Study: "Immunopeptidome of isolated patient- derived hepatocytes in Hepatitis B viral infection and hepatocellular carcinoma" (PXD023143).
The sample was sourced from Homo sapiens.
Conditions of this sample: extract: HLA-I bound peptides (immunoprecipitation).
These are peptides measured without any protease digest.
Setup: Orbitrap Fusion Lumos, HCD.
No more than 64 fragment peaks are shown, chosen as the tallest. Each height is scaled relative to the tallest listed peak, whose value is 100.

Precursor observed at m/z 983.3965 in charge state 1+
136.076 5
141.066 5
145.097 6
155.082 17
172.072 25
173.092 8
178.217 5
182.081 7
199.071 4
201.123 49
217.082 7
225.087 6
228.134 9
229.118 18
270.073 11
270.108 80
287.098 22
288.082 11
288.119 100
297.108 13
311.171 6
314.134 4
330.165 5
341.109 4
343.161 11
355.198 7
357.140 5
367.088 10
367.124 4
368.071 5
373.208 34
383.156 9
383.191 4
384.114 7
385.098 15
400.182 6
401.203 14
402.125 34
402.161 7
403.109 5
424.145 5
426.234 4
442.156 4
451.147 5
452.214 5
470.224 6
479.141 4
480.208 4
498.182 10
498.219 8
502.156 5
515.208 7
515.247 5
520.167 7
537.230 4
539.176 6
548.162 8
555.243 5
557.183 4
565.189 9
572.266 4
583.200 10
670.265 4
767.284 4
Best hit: ATDINGDDY
Confidence: high
Not ruled out: none in contention
PTMs: none
Formula: C40H58N10O19
Precursor mass error: +1.3 ppm
Intensity explained: 45%
Backbone bonds with an ion: 7 of 8
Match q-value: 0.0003
Protein's organism: Homo sapiens
Neutral mass: 982.389 Da
Residues the ladder does not order: A1-T2
Fragment matches: {"immonium Y": 136.076, "a(2)": 145.097, "b(2)": 173.092, "y(1)": 182.081, "NGD internal": 287.098, "GDD internal": 288.082, "b(3)": 288.119, "y(2)": 297.108, "TDI internal": 330.165, "DIN internal": 343.161, "a(4)": 373.208, "b(4)-H2O": 383.191, "DING internal": 400.182, "b(4)": 401.203, "NGDD internal": 402.125, "y(4)-H2O": 451.147, "b(5)-NH3": 498.219, "b(5)": 515.247, "b(6)-NH3": 555.243, "y(5)-H2O": 565.189, "b(6)": 572.266, "y(5)": 583.200, "b(7)-NH3": 670.265}